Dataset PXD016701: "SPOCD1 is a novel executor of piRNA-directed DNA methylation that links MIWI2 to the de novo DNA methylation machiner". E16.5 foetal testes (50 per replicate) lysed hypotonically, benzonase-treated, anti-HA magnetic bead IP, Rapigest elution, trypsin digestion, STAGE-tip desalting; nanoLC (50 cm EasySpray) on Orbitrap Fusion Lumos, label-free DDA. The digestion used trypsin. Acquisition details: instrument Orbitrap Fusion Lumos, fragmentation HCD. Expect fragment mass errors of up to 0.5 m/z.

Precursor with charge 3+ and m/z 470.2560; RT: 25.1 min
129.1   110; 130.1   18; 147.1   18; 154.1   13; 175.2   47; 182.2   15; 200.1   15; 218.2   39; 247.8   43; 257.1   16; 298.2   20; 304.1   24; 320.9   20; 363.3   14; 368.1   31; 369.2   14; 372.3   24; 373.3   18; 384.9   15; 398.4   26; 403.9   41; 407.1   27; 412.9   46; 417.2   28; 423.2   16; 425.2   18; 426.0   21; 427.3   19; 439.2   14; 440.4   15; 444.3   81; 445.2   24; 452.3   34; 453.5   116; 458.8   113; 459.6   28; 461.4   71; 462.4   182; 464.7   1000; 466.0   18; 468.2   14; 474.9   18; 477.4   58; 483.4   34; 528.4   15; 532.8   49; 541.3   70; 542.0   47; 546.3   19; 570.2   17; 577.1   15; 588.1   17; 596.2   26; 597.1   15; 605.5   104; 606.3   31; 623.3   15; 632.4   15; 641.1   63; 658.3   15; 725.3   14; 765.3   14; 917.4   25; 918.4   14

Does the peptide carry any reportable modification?
No reportable modification.

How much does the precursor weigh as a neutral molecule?
1407.746 Da, found by subtracting 1.00728 from the m/z and multiplying the difference by 3.

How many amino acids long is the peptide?
A total of 12 residues.

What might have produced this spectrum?
1. KKTQHQVDPEAK (very strong)

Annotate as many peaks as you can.
464.7 prec-H2O+++ | 462.4 y_8++ | 453.5 y_8-H2O++ | 129.1 y_1-H2O or b_2++ | 605.5 b_5-H2O | 444.3 y_4 | 541.3 y_5-H2O | 641.1 y_11++ | 218.2 y_2 | 483.4 b_8++ | 596.2 b_10++ | 445.2 y_4 iso1 | 426.0 b_7++

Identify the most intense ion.
At m/z 464.7: prec-H2O+++, corresponding to the whole peptide after loss of water.

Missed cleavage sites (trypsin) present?
After K1 and K2; 2 in total.